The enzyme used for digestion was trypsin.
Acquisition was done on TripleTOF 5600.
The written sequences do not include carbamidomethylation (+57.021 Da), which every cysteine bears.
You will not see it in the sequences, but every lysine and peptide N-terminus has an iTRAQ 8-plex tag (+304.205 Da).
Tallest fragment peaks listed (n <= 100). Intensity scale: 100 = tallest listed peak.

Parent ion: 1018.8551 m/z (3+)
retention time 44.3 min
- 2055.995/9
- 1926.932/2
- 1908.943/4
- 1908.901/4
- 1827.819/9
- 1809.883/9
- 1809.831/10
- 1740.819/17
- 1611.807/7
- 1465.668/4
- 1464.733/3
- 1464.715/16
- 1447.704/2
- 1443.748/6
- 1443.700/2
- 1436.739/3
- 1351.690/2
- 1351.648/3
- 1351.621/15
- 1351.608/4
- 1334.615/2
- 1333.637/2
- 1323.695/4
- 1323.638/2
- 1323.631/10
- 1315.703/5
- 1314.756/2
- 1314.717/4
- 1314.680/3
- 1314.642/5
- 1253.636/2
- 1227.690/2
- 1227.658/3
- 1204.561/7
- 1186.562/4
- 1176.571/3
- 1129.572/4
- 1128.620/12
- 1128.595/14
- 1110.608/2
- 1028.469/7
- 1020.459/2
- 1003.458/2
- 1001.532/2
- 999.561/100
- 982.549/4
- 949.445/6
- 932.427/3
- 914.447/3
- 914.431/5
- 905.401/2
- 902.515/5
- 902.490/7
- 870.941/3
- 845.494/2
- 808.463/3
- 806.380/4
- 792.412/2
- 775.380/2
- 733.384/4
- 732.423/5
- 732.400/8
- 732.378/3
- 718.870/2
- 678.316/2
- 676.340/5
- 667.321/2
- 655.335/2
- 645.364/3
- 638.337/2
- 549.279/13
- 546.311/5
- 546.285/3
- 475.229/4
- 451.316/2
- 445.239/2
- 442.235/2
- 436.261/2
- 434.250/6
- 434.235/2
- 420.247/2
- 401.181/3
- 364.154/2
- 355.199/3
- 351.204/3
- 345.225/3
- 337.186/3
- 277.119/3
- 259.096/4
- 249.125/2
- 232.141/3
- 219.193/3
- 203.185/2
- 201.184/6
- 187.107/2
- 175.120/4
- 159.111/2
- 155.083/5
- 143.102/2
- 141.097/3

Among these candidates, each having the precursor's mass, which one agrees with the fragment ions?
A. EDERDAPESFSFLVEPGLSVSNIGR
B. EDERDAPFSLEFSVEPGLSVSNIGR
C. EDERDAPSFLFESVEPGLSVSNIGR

Pick C, EDERDAPSFLFESVEPGLSVSNIGR. Number of matched b and y ions: 21 for A, 23 for B and 26 for C.

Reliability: confident
Ion assignments: y10 (999.561); b12 (1740.819); y11 (1128.595); b2 (549.279); b13-H2O (1809.883); b15 (2055.995); y7 (732.400); b11 (1611.807); b8 (1204.561); b5 (949.445); y14 (1443.748); b1 (434.250); y9 (902.515); internal PG (155.083); b13++ (914.431); y10-NH3 (982.549); b5++ (475.229); b14-H2O (1908.943); y13 (1314.717); y1 (175.120); b8-H2O (1186.562); a10 (1436.739); y2 (232.141); b9 (1351.648); b10 (1464.733); y3 (345.225); y6 (645.364); internal FE (277.119); b5-NH3 (932.427); internal DER (401.181); y12 (1227.658); internal PGLS (355.199); y8 (845.494); b14 (1926.932); b9-H2O++ (667.321); b6-NH3 (1003.458); internal SV (187.107); y11-H2O (1110.608); b3 (678.316); internal FE-CO (249.125); b9-NH3 (1334.615); y4-NH3 (442.235); b9-H2O (1333.637); internal SV-CO (159.111); b10-NH3 (1447.704); y23++ (1253.636); internal FES (364.154)